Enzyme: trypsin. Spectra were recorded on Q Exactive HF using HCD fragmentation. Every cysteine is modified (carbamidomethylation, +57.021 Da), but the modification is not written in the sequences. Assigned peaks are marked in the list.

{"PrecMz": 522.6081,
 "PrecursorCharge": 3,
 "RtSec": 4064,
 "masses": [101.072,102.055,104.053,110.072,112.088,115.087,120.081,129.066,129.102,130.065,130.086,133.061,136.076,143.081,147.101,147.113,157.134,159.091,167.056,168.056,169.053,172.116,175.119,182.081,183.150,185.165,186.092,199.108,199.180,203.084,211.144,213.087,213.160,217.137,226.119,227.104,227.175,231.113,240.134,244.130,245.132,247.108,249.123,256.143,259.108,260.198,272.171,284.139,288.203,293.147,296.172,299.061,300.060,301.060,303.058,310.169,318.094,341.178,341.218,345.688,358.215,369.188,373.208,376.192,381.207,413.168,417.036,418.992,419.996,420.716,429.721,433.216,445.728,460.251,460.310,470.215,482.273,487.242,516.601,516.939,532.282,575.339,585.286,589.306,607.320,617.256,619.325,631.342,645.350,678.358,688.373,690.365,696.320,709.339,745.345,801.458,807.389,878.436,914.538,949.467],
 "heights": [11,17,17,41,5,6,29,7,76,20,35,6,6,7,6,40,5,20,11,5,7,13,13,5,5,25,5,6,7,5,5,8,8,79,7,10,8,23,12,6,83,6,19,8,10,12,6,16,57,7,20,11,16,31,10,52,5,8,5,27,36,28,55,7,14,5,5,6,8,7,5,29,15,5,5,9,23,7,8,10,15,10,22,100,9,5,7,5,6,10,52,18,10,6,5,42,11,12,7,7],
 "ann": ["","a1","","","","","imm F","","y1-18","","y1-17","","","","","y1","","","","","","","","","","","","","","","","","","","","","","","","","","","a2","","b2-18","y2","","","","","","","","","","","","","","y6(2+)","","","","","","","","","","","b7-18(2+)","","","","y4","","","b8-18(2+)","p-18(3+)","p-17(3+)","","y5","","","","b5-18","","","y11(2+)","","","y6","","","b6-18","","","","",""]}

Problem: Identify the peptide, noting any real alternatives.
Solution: EFDKDKLDDSLLK
Posterior probability: 0.99
Other contenders: nothing close
Further peaks fit a co-eluting peptide: RPDIHAAEAFGDLR, charge 3, m/z 523.27; its peaks: y1 175.119, y2 288.203, b3 369.188, y4 460.251, b4 482.273, y5 607.320, y6 678.358, y8 878.436, y9 949.467